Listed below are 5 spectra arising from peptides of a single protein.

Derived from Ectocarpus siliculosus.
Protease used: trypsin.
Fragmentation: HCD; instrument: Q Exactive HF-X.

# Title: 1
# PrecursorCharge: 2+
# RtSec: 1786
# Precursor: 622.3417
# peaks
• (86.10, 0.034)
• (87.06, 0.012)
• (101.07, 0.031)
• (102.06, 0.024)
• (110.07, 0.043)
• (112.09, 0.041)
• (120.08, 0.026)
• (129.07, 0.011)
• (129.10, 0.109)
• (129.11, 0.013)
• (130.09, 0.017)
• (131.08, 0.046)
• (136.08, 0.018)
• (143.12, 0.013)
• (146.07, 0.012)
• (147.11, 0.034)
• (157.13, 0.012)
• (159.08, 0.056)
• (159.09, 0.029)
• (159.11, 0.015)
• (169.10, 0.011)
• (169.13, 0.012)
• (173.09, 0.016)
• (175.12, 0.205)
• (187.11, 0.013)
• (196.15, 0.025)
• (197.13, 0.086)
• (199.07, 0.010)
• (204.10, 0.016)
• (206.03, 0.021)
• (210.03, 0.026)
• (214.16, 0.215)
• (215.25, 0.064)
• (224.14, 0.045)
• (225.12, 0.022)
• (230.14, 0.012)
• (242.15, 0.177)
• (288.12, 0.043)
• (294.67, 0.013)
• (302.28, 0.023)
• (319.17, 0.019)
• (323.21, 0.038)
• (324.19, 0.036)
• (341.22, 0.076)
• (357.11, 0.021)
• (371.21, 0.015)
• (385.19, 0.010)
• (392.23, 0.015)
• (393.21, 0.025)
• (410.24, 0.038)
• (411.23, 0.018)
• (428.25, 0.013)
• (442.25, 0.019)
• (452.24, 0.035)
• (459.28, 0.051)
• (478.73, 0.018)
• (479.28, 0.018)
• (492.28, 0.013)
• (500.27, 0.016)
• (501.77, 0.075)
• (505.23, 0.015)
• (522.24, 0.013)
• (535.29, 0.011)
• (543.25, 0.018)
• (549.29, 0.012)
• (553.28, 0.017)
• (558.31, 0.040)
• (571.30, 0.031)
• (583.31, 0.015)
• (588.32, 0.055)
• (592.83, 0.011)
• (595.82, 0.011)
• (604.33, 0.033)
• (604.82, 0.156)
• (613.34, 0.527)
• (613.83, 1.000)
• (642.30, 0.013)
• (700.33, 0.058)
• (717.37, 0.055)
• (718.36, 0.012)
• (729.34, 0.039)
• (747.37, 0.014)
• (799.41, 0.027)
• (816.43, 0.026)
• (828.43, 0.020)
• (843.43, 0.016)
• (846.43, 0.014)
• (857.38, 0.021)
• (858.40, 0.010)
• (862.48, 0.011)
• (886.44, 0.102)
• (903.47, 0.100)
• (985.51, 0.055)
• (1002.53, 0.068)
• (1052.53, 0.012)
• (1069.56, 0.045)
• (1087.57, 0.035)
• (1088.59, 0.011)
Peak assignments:
175.12	y1
459.28	y4
588.32	y5
294.67	y5(2+)
717.37	y6
816.43	y7
903.47	y8
452.24	y8(2+)
1002.53	y9
501.77	y9(2+)
558.31	y10(2+)
242.15	b2
341.22	b3
428.25	b4
1069.56	b10
371.21	y3-NH3
442.25	y4-NH3
571.30	y5-NH3
700.33	y6-NH3
799.41	y7-NH3
886.44	y8-NH3
985.51	y9-NH3
224.14	b2-H2O
225.12	b2-NH3
323.21	b3-H2O
324.19	b3-NH3
410.24	b4-H2O
411.23	b4-NH3
1052.53	b10-NH3
101.07	a1
214.16	a2
613.34	precursor-H2O(2+)
613.83	precursor-NH3(2+)
129.07	int AG
159.11	int VS-CO
169.10	int VS-H2O
187.11	int VS
86.10	imm. L/I
102.06	imm. E
112.09	imm. R-NH3
129.11	imm. R
Sequence: QLVSVEEAGRR, very strong, 99%

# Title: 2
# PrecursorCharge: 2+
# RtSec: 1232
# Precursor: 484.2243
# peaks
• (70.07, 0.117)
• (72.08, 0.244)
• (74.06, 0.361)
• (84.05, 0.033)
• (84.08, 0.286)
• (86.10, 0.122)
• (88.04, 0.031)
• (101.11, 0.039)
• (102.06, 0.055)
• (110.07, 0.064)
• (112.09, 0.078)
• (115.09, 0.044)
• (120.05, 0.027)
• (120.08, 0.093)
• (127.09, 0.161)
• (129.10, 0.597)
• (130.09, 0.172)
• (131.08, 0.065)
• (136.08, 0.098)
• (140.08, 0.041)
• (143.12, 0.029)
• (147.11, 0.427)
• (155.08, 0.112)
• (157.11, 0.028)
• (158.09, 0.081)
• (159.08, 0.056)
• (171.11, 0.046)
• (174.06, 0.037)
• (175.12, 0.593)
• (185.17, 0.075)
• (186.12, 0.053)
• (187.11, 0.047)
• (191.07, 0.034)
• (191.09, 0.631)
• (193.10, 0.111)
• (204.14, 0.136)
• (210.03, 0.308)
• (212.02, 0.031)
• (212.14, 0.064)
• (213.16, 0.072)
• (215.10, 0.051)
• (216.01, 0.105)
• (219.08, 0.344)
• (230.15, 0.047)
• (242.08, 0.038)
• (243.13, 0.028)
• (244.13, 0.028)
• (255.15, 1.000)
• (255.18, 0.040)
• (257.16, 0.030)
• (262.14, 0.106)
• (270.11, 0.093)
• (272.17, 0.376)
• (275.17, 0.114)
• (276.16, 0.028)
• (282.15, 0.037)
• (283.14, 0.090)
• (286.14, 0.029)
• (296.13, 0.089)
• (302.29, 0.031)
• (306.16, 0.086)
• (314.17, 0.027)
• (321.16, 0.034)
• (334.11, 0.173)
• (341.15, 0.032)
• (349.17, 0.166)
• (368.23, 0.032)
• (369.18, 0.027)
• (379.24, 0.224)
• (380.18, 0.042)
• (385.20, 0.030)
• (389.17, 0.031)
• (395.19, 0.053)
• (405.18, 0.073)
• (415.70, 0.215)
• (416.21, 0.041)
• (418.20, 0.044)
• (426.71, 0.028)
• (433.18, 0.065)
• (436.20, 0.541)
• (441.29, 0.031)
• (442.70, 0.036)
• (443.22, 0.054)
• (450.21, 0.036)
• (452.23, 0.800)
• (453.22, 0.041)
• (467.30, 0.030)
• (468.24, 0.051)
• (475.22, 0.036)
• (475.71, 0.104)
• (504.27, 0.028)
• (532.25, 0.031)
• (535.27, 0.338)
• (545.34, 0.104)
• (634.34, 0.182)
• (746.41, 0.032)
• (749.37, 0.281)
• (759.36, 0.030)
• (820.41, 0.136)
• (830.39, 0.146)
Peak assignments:
147.11	y1
262.14	y2
349.17	y3
436.20	y4
535.27	y5
634.34	y6
749.37	y7
820.41	y8
219.08	b2
334.11	b3
433.18	b4
129.10	y1-H2O
130.09	y1-NH3
244.13	y2-H2O
418.20	y4-H2O
155.08	b2-CH4SO
270.11	b3-CH4SO
120.05	a1
191.09	a2
405.18	a4
452.23	precursor-CH4SO(2+)
475.22	precursor-H2O(2+)
286.14	int ADV
314.17	int DVV
389.17	int VSSD
72.08	imm. V
84.08	imm. K-NH3
88.04	imm. D
101.11	imm. K
Sequence: M(+15.99)ADVVSSDK, very strong, 99%

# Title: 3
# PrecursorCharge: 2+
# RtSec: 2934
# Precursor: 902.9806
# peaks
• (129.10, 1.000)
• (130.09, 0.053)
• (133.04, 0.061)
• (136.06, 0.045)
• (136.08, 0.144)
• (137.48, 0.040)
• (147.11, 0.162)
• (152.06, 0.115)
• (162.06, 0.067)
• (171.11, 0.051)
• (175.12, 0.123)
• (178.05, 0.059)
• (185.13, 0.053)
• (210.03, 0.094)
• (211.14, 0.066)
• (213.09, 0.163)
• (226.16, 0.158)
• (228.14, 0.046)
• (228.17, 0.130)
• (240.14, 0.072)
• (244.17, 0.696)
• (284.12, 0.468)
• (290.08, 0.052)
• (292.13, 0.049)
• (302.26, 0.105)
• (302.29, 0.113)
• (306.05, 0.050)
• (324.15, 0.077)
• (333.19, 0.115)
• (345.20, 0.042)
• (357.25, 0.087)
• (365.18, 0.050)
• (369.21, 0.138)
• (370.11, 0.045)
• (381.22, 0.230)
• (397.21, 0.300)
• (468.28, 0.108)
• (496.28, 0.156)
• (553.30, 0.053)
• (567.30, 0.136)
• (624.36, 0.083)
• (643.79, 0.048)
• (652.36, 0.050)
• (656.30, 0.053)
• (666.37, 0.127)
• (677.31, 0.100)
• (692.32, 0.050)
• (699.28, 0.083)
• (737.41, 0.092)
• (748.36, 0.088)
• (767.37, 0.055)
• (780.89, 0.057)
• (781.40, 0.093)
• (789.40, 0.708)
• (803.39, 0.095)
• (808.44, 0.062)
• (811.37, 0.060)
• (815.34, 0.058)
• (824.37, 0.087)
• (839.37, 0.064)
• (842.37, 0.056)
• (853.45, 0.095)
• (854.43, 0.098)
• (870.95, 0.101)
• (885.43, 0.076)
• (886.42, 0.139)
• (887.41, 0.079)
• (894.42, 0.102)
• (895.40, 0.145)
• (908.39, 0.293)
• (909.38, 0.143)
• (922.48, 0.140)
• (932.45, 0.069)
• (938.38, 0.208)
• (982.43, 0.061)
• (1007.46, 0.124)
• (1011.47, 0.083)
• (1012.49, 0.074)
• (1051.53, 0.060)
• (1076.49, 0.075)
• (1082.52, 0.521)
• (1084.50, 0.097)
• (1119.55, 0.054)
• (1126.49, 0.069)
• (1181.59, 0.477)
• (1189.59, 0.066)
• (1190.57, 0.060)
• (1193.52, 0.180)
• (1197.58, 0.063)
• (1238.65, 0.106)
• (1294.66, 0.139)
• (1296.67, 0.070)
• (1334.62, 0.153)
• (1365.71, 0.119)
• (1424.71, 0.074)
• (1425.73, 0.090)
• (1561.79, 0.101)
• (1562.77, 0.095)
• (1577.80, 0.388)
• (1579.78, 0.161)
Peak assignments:
147.11	y1
244.17	y2
381.22	y3
567.30	y4
666.37	y5
737.41	y6
808.44	y7
922.48	y8
1082.52	y9
1181.59	y10
1294.66	y11
1365.71	y12
1577.80	y14
789.40	y14(2+)
853.45	y15(2+)
228.17	b2
624.36	b6
1238.65	b12
1424.71	b13
1561.79	b14
781.40	b14(2+)
129.10	y1-H2O
130.09	y1-NH3
226.16	y2-H2O
780.89	y14-NH3(2+)
211.14	b2-NH3
1051.53	b10-NH3
284.12	int PDA
397.21	int PDAL
496.28	int PDALV
133.04	imm. C(cam)
1425.73	b13 iso1
Sequence: VKPDALVC(+57.02)NAAVWHPK, very strong, 99%

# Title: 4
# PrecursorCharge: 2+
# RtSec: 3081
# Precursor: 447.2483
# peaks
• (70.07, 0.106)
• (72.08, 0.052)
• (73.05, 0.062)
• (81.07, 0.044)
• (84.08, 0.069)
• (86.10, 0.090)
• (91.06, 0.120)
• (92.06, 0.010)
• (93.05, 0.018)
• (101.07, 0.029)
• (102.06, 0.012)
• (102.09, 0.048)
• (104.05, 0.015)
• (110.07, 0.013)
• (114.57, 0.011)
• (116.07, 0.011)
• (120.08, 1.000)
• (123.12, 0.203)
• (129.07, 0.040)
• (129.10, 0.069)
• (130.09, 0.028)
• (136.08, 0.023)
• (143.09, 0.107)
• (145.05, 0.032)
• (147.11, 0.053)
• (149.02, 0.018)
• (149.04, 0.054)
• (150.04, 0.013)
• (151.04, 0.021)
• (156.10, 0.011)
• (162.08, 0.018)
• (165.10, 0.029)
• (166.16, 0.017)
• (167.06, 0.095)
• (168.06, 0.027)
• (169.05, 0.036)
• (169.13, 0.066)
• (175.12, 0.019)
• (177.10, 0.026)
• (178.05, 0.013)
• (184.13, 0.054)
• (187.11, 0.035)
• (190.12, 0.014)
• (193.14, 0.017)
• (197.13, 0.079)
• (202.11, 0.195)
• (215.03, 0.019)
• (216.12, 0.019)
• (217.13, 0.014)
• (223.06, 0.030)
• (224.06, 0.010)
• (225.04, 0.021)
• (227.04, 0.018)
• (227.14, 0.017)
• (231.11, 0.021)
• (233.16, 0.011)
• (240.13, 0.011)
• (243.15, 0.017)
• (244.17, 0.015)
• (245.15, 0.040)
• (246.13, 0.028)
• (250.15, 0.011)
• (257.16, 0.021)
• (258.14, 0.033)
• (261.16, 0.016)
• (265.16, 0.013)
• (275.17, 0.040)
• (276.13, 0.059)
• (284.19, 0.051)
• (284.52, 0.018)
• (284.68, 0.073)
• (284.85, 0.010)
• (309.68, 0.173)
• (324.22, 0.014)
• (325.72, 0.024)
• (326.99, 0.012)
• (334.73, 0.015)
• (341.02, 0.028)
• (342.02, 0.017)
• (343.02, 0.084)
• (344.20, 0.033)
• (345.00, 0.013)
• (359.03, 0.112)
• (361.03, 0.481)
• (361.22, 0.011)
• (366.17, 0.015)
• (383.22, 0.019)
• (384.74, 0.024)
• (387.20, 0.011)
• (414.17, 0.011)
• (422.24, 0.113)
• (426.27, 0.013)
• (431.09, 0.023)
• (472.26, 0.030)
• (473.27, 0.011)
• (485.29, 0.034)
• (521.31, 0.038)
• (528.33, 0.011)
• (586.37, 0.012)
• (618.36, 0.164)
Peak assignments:
147.11	y1
275.17	y2
422.24	y3
521.31	y4
261.16	y4(2+)
618.36	y5
309.68	y5(2+)
383.22	y6(2+)
129.07	b2
276.13	b3
472.26	b5
129.10	y1-H2O
130.09	y1-NH3
257.16	y2-H2O
258.14	y2-NH3
101.07	a2
344.20	int FPV
70.07	imm. P
72.08	imm. V
84.08	imm. K-NH3
120.08	imm. F
Sequence: AGFPVFQK, very strong, 98%

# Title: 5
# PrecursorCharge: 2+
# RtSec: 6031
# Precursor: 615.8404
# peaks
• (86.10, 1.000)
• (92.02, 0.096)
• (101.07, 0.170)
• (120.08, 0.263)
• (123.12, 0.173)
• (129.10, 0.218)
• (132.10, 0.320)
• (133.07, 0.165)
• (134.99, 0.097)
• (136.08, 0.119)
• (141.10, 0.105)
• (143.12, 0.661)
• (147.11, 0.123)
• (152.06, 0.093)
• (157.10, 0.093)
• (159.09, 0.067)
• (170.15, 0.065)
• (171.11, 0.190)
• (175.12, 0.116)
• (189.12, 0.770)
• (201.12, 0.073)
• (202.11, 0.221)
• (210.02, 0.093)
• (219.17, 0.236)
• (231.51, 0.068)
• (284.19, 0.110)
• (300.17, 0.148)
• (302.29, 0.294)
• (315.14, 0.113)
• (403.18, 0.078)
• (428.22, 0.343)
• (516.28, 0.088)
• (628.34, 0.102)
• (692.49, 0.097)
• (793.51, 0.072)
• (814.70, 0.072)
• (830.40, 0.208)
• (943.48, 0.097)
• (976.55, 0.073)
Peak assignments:
132.10	y1
189.12	y2
300.17	b2
428.22	b3
628.34	b5
830.40	b7
943.48	b8
171.11	y2-H2O
129.10	int VG-CO
157.10	int VG
201.12	int IS
315.14	int WQ
403.18	int ISSD
86.10	imm. L/I
101.07	imm. Q
159.09	imm. W
Sequence: LWQISSDLVGI, very strong, 99%

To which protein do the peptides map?
protochlorophyllide reductase (POR, D8LBZ8).

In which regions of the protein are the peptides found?
VKPDALVCNAAVWHPK (166-181), AGFPVFQK (314-321), QLVSVEEAGRR (326-336), MADVVSSDK (337-345), LWQISSDLVGI (382-392).

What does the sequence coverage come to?
They cover 55 of 392 residues (14%).